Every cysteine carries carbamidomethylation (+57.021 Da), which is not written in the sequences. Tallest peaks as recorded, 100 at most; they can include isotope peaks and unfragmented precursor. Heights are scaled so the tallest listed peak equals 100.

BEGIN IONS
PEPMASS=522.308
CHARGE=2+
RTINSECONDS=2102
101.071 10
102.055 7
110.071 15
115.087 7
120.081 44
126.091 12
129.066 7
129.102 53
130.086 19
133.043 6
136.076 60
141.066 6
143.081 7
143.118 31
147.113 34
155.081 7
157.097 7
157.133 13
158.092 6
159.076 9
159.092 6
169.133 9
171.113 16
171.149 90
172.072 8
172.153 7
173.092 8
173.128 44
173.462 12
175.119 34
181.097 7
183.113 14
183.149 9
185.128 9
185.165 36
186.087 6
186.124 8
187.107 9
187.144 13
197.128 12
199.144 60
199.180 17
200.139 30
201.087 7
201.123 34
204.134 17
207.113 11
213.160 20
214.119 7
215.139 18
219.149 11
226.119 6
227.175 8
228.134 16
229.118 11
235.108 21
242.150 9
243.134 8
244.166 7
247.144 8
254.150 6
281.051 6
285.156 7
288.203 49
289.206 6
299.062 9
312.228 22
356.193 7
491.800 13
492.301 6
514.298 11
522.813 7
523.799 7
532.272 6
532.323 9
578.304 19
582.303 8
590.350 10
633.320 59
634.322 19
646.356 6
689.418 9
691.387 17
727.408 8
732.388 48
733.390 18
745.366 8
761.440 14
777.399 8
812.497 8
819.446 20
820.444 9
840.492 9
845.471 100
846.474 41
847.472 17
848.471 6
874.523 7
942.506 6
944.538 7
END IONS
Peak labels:
ion	m/z
y1 +R	175.119
y2 +I	288.203
y4 +ED	532.272
y5 +T	633.320
y6 +V	732.388
y7 +L	845.471
y8 +V	944.538
b2 +VV	199.144
b3 +L	312.228
y1-NH3	158.092
a2	171.149
E immonium	102.055
a2 isotope	172.153
y2 isotope	289.206
y5 isotope	634.322
y6 isotope	733.390
y7 isotope	846.474
y7 2nd isotope	847.472
y7 3rd isotope	848.471
Candidate: VVLVTEDIR
Certainty: 99%
Alternatives: none close
Mods: none | Formula: C46H82N12O15 | Share of listed intensity explained: 36% | Cleavages seen: 7 of 8 | Termini: one end was not made by the enzyme | Stretches of unproven order: E6-D7

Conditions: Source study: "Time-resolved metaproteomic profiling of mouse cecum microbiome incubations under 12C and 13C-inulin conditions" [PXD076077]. The protease here was trypsin. Which instrument and fragmentation? Orbitrap Fusion and HCD.